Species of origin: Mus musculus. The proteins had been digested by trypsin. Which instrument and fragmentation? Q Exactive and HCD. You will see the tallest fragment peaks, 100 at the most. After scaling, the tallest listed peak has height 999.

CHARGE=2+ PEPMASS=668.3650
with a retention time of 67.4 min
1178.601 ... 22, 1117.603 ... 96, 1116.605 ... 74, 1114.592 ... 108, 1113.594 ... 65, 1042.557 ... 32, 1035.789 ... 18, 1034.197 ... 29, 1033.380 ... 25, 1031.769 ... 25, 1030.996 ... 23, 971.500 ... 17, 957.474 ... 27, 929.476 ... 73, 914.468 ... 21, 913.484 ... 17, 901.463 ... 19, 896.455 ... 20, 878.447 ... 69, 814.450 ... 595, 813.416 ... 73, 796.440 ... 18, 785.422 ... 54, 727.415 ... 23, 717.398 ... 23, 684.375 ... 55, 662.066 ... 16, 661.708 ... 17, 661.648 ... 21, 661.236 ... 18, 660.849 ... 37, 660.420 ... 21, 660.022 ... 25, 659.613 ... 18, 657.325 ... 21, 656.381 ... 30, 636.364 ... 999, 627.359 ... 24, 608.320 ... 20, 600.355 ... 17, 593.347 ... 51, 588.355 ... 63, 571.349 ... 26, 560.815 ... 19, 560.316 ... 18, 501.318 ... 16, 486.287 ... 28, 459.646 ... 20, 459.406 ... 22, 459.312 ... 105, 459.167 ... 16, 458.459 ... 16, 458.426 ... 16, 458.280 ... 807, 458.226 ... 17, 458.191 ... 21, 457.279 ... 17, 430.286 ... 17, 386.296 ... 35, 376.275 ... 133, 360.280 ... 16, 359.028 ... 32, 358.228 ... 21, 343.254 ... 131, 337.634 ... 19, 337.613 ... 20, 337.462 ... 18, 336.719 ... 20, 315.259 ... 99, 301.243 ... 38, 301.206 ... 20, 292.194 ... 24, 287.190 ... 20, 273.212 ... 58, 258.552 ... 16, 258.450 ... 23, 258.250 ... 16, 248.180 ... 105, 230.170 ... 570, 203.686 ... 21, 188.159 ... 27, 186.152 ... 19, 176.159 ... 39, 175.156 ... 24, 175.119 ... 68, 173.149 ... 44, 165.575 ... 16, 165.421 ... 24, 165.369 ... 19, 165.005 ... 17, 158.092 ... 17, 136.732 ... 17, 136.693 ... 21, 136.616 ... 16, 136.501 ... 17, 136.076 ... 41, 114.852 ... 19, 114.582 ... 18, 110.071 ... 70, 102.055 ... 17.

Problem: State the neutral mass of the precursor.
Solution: The calculation (m/z − 1.00728) × 2 returns 1334.715 Da.

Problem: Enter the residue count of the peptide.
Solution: 7 residues in total.

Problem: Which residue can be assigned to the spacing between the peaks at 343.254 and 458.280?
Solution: The residue matching the gap of 115.026 is aspartate (D), residue mass 115.027.

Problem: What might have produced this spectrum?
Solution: [TMT6plex]-LDPEEM[Oxidation]K[TMT6plex] 95%

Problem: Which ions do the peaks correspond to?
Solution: 102.055 [Imm-E], 230.170 [tag ion], 315.259 [a1], 343.254 [b1], 376.275 [y1], 430.286 [a2], 458.280 [b2], 459.312 [y2-CH4SO], 588.355 [y3-CH4SO], 636.364 [parent-CH4SO++], 656.381 [a4], 684.375 [b4], 717.398 [y4-CH4SO], 785.422 [a5], 813.416 [b5], 814.450 [y5-CH4SO], 878.447 [y5], 896.455 [b6-CH4SO], 929.476 [y6-CH4SO]

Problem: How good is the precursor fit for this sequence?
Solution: -0.2 ppm, based on a calculated m/z of 668.3652.

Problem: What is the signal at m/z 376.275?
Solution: That's y1 at m/z 376.275, in other words the last residue (K), charge 1+.

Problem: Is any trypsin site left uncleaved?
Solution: None were missed.